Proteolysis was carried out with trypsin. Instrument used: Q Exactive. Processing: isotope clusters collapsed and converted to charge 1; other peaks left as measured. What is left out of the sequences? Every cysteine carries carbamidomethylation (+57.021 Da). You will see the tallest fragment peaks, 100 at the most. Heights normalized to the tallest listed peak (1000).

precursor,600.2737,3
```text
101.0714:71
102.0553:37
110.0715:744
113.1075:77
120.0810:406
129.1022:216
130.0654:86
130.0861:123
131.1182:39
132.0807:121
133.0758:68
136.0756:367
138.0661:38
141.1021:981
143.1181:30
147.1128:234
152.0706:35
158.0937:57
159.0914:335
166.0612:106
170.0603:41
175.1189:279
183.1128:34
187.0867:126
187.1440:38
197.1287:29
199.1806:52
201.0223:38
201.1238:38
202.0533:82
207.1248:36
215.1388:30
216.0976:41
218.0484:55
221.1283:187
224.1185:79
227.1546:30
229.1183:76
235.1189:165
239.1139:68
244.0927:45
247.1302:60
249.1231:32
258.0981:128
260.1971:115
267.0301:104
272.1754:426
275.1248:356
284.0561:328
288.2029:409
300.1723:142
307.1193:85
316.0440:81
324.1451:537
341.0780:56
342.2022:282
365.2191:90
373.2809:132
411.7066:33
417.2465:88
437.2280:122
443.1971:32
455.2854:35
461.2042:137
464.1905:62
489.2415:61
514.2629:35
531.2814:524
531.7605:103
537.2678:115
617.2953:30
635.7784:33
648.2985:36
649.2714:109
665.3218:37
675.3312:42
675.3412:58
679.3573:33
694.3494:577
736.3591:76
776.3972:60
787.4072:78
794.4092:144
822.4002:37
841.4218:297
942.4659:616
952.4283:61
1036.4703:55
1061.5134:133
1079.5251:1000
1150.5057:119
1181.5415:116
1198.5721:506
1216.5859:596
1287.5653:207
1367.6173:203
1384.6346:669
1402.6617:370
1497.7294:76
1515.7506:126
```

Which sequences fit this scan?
{"LWDPHNDANAQGDAFK": 0.95}

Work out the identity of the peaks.
101.0714 = immonium Q | 110.0715 = immonium H | 120.0810 = immonium F | 129.1022 = y1-H2O | 130.0861 = y1-NH3 | 147.1128 = y1 | 159.0914 = immonium W | 183.1128 = y3++ | 244.0927 = internal-GDA | 272.1754 = a2 | 300.1723 = b2 | 365.2191 = y3 | 464.1905 = internal-DPHN | 537.2678 = y5 | 635.7784 = y12-NH3++ | 648.2985 = y6-NH3 | 649.2714 = internal-PHNDAN | 665.3218 = y6 | 736.3591 = y7 | 1036.4703 = y10 | 1150.5057 = y11 | 1287.5653 = y12 | 1367.6173 = y13-NH3 | 1384.6346 = y13

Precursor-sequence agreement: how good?
Error in ppm: -4.3 (calculated m/z 600.2763).